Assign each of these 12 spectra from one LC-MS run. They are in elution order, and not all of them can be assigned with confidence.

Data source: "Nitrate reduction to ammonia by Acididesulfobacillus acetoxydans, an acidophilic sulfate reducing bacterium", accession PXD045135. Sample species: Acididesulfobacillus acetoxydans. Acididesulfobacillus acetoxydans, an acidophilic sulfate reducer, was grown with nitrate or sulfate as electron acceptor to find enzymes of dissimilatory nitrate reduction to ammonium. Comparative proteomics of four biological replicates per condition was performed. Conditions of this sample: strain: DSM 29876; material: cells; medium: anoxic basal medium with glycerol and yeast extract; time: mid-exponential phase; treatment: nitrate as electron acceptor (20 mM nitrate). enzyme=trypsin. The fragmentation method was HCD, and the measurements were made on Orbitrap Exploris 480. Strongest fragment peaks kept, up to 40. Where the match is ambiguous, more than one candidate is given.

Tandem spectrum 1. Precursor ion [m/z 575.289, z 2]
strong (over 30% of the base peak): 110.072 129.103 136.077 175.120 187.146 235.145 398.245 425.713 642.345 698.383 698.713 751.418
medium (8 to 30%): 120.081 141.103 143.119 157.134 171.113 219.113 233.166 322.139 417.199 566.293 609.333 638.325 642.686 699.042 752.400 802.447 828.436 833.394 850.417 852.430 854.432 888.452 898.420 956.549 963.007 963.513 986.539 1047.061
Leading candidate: unidentified

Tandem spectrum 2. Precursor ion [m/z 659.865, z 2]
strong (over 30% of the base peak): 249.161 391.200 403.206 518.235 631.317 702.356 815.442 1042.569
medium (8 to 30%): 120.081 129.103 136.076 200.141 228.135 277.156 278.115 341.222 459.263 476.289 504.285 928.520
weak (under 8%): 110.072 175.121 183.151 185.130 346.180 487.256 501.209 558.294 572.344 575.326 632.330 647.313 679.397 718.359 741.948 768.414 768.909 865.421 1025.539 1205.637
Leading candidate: none found

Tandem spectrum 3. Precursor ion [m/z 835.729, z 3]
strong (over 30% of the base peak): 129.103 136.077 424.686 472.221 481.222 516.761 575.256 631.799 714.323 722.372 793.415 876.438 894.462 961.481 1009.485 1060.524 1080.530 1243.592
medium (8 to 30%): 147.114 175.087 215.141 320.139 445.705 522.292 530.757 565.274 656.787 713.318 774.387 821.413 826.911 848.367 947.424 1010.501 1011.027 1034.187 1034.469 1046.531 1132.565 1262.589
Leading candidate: no confident match

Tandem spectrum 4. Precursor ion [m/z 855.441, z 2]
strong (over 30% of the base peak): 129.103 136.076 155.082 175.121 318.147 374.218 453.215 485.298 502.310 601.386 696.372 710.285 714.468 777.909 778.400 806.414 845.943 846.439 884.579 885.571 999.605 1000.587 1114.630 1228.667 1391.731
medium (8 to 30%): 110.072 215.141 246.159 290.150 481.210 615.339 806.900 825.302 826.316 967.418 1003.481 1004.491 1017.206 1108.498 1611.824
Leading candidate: no reliable match

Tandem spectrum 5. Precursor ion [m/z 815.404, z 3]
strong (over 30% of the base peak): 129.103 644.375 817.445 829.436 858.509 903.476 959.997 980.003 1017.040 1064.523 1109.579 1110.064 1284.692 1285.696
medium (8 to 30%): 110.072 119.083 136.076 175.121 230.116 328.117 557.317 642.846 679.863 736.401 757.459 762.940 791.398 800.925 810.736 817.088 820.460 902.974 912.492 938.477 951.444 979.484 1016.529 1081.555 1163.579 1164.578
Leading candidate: unknown

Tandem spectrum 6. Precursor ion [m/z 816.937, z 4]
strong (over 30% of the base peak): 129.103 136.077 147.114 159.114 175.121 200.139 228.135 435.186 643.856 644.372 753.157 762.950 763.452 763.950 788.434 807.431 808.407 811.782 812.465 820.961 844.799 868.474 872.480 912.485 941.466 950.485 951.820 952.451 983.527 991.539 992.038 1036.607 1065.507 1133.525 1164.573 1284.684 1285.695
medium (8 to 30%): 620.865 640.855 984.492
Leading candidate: no confident match

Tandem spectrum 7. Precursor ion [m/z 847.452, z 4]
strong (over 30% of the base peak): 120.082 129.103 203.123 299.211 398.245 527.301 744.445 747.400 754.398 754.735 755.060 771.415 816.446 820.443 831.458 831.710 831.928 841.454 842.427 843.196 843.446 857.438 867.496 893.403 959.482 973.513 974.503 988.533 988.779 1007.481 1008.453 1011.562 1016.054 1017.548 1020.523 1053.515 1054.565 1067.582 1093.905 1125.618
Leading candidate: no reliable match

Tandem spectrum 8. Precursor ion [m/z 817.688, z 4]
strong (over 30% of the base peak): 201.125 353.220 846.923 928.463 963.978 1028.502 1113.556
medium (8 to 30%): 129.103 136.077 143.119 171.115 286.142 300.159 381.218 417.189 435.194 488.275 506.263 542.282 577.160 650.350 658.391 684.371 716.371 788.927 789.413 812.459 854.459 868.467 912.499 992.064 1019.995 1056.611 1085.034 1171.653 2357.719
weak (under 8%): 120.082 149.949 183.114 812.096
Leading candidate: unknown

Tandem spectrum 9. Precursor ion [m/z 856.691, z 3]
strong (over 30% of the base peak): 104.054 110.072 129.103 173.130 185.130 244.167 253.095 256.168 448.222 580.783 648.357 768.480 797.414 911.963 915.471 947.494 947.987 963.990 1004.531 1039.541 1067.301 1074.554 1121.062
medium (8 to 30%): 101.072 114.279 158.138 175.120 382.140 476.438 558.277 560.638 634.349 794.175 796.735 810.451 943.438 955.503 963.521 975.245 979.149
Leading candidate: no reliable match

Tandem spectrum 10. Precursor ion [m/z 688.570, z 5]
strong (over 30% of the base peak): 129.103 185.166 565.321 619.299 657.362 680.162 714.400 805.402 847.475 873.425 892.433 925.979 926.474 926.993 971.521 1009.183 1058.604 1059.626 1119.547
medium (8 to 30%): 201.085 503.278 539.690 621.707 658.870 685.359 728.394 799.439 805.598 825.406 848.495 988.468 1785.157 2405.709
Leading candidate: unidentified

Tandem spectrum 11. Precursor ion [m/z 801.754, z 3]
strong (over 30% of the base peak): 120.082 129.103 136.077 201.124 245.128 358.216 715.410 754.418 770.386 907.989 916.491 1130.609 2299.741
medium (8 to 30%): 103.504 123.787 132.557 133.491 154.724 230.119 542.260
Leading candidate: none found

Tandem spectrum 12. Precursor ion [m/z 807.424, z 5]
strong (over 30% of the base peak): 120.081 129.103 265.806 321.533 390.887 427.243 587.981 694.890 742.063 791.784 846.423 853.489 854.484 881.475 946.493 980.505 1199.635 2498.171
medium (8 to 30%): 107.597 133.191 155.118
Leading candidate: no confident match